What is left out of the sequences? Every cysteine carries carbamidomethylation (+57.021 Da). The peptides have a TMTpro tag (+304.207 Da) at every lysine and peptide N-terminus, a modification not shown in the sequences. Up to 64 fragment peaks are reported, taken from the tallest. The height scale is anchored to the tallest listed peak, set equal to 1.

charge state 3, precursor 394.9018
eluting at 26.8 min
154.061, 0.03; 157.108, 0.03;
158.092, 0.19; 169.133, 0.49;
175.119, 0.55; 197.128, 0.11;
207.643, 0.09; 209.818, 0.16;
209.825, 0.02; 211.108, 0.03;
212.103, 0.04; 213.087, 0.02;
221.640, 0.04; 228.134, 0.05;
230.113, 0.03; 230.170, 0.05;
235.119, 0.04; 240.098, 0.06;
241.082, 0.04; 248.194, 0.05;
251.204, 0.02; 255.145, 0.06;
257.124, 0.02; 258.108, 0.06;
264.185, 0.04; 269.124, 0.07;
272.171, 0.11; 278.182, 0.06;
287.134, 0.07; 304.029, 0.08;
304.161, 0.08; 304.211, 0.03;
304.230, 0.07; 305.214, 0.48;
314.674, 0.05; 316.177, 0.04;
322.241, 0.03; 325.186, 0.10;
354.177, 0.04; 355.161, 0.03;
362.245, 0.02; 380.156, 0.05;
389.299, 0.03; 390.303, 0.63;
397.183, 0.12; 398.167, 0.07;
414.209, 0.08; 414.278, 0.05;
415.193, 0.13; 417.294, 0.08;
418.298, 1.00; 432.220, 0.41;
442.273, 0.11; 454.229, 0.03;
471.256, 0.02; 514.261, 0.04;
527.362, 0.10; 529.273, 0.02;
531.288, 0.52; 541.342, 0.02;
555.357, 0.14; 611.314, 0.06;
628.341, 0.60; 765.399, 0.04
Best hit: IHPVQER 0.50; LHPVQER 0.50
Ion assignments, assuming the first:
157.108	y1-H2O
158.092	y1-NH3
169.133	internal PV-CO
175.119	y1
197.128	internal PV
228.134	internal VQ
230.113	internal QE-CO
235.119	internal HP
240.098	internal QE-H2O
258.108	internal QE
278.182	b2^2+
287.134	y2-NH3
304.161	y2
305.214	cleaved tag
314.674	y5^2+
325.186	internal PVQ
390.303	a1
414.209	y3-H2O
415.193	y3-NH3
418.298	b1
432.220	y3
454.229	internal PVQE
514.261	y4-NH3
527.362	a2
531.288	y4
555.357	b2
611.314	y5-NH3
628.341	y5
765.399	y6

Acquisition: Origin (species): Rattus norvegicus. Recorded for this sample: strain: Wistar (RjHan:WI), male; material: liver; fraction: 2. enzyme=trypsin. Instrument = Q Exactive HF; fragmentation = HCD.